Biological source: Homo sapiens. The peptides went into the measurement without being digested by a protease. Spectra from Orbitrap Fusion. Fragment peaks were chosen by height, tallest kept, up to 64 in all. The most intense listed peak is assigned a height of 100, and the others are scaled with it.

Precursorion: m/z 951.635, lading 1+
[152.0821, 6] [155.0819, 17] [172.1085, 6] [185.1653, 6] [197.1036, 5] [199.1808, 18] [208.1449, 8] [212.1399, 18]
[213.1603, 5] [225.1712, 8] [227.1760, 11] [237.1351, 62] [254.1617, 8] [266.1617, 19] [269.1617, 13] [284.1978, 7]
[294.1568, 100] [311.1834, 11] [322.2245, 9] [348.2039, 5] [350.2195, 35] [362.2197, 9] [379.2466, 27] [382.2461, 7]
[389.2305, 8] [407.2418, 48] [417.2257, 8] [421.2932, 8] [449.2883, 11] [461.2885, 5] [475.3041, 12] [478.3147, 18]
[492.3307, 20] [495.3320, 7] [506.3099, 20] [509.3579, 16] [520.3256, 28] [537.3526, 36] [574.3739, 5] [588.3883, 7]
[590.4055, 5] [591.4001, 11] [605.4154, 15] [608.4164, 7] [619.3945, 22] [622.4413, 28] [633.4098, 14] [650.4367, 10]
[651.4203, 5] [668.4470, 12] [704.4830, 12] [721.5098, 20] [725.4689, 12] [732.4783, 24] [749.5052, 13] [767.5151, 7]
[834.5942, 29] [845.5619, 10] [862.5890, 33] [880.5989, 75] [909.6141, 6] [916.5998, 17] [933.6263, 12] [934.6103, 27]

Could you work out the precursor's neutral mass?
Evaluating 1 × (m/z − 1.00728) gives 950.628 Da.

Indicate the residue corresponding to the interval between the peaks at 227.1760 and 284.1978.
The interval measures 57.0218 and matches glycine (G), residue mass 57.0215.

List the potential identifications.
{"LLGPRLVLA": "99%"}

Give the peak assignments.
  537.3526 b5+
  862.5890 b8+
  834.5942 a8+
  622.4413 a6+
  520.3256 b5-NH3+
  934.6103 precursor-NH3+
  732.4783 b7-NH3+
  721.5098 a7+
  199.1808 a2+
  509.3579 a5+
  633.4098 b6-NH3+
  749.5052 b7+
  933.6263 precursor-H2O+
  725.4689 y7+
  668.4470 y6+
  227.1760 b2+
  311.1834 int. GPR
  845.5619 b8-NH3+
  650.4367 b6+
  284.1978 b3+
  651.4203 y6-NH3+

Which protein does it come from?
Transmembrane emp24 domain-containing protein 10 (TMED10, P49755), residues 23 to 31.

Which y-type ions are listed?
y6 and y7.

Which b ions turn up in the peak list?
b2, b3, b5, b6, b7 and b8.

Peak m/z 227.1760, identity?
m/z 227.1760 represents b2+, namely the first 2 residues (LL), charge 1+.